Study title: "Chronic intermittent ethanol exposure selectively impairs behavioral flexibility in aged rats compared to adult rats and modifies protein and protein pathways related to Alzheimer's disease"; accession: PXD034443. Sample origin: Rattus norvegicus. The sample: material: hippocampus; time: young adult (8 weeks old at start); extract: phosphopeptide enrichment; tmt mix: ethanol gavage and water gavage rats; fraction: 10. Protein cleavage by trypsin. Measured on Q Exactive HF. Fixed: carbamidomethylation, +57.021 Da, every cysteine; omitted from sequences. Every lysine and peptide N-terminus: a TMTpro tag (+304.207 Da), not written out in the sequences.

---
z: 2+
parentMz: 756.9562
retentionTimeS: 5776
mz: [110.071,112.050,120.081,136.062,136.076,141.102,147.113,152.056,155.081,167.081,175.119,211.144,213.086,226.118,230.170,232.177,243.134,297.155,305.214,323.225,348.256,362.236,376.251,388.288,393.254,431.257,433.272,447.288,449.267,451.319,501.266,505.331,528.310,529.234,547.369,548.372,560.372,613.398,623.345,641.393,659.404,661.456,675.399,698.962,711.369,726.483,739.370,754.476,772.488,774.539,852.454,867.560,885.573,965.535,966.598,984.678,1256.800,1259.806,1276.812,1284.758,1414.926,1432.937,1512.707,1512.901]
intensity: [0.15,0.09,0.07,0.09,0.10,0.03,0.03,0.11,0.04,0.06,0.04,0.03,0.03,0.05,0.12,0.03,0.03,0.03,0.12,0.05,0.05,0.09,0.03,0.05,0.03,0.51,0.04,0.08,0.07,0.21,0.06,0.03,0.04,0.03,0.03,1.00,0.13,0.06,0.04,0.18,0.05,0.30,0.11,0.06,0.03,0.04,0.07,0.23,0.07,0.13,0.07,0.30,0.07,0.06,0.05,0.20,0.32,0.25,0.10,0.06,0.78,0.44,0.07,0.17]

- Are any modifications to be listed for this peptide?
  Yes. The peptide carries the following: phosphorylation on S2.

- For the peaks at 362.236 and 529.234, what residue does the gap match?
  The interval measures 166.998 and matches serine (S) with phosphorylation, residue mass 166.998.

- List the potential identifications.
  GS[+79.9663]PIILPK
Match confidence: 99%
Alternative assignments: -

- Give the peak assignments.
  * 451.319 = y1
* 548.372 = y2
* 661.456 = y3
* 774.539 = y4
* 984.678 = y6
* 362.236 = b1
* 529.234 = b2
* 739.370 = b4
* 852.454 = b5
* 965.535 = b6
* 431.257 = b2-98
* 528.310 = b3-98
* 641.393 = b4-98
* 754.476 = b5-98
* 867.560 = b6-98
* 1512.901 = p
* 211.144 = int. PI
* 305.214 = tag ion

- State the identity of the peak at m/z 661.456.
  The peak at m/z 661.456 comes from y3, that is, the last 3 residues (LPK), charge 1+.

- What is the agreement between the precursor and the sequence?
  Expected m/z 756.9560; deviation +0.3 ppm.